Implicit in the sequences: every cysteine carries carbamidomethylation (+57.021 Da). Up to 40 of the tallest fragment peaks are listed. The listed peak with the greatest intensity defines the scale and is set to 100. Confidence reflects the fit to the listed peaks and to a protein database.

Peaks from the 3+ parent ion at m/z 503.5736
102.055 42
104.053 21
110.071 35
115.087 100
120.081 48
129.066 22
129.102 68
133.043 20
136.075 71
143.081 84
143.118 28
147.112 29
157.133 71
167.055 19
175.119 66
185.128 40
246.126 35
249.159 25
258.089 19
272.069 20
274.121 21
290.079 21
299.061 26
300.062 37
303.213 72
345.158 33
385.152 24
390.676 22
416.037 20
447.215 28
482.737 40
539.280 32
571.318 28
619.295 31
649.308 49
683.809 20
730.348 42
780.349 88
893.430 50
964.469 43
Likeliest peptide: AAECLAIMCADKR (almost certain)
Modified residues: only the fixed ones; Chemical formula: C60H105N19O20S3; Monoisotopic mass: 1507.6945 Da; Cleavages seen: 9 of 12; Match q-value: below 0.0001; Precursor neutral mass: 1507.699 Da; Order not shown by the fragments: C9-D11
Assignments:
  175.119 y1
  303.213 y2
  649.308 y5
  780.349 y6
  390.676 y6 2+
  893.430 y7
  447.215 y7 2+
  964.469 y8
  482.737 y8 2+
  539.280 y9 2+
  619.295 y10 2+
  683.809 y11 2+
  143.081 b2
  115.087 a2
  157.133 internal-LA-CO
  185.128 internal-LA
  246.126 internal-CL-CO
  272.069 internal-EC-H2O
  274.121 internal-CL
  290.079 internal-EC
  345.158 internal-CLA
  102.055 imm E
  104.053 imm M
  133.043 imm C(cam)

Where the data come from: Sample species: Marchantia polymorpha. Recorded for this sample: run type: fraction series; material: thallus with rhizoids; pooled conditions: Tak-1, Tak-2, Mpfer-1, Mpmri-1; extract: strong cation exchange fractionation; fraction: SCX fraction 8. Peptides were produced with trypsin as the protease. Instrument = Q Exactive Plus; fragmentation = HCD.